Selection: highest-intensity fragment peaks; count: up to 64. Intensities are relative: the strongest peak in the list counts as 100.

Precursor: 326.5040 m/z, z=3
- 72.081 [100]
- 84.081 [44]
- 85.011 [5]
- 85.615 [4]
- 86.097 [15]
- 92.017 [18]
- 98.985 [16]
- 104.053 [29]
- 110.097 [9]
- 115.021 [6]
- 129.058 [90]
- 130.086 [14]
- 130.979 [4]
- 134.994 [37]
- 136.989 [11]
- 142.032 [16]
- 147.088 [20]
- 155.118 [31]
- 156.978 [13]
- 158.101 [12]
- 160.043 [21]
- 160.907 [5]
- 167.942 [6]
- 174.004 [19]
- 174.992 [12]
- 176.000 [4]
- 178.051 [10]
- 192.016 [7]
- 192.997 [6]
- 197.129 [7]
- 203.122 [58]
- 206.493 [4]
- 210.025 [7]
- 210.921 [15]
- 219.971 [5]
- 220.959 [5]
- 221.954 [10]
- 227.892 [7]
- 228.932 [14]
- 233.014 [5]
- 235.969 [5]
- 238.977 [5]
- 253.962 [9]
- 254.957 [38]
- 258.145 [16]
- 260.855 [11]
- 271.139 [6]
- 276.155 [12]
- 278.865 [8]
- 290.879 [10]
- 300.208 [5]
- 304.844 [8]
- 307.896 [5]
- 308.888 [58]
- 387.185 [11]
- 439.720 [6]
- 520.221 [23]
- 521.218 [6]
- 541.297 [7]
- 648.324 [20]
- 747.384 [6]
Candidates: {"VMVKDEEK": "secure"}
Modified residues: none
Formula: C41H72N10O15S
Precursor error: +0.2 ppm
Backbone bonds with an ion: 5 of 7
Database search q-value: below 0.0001
Order not fixed by the main ion series: D5-E6, E7-K8
Peak identities: 72.081 is imm. V; 203.122 is a2; 84.081 is imm. K-NH3; 104.053 is imm. M; 520.221 is y4; 648.324 is y5; 258.145 is y2-H2O; 130.086 is y1-NH3; 276.155 is y2; 387.185 is y3-H2O; 747.384 is y6; 439.720 is y7^2

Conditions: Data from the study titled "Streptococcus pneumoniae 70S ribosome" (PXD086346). The sample analysed here came from Streptococcus pneumoniae TIGR4. The protease here was trypsin. MS used: Q Exactive HF.